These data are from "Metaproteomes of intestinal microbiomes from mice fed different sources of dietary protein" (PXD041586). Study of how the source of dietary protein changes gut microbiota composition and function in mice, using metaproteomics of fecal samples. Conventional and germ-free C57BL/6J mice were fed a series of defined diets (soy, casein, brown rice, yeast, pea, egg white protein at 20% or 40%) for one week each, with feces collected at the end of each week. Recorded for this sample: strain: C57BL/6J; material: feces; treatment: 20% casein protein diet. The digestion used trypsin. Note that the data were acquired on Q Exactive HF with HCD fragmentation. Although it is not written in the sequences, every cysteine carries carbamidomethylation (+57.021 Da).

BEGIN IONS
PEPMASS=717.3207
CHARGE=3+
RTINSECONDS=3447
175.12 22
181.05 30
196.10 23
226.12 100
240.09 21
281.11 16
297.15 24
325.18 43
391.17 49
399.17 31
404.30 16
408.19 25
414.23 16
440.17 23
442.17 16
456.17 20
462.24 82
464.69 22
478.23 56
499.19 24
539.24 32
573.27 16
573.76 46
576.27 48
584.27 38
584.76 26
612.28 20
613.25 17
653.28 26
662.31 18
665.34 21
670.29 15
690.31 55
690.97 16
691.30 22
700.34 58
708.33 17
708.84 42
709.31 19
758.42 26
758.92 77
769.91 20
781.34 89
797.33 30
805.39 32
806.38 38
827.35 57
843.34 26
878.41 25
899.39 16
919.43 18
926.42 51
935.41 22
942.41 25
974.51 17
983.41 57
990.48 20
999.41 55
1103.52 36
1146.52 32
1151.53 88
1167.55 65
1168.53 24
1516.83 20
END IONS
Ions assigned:
462.24 → y4
827.35 → y7
926.42 → y8
1151.53 → y10
576.27 → y10^2
440.17 → b4
539.24 → b5
653.28 → b6
781.34 → b7
391.17 → b7^2
464.69 → b8^2
999.41 → b9
662.31 → b12^2
935.41 → b9-CH4SO
297.15 → int(APQ)
325.18 → int(PQV)
478.23 → int(QVSY)
690.31 → int(PQVSYD)
Best candidate: HNGMVNQM[Oxidation]APQVSYDPSMK
Estimated confidence: secure
Chemical formula: C89H140N26O30S3
Share of listed intensity explained: 39%
Protein match: Sucrase-isomaltase, intestinal (Mgam, A0A571BF69)
Residues: 2680-2698
Precursor neutral mass: 2148.940 Da
Order taken from the database: H1-M4, P10-Q11, S13-D15, P16-K19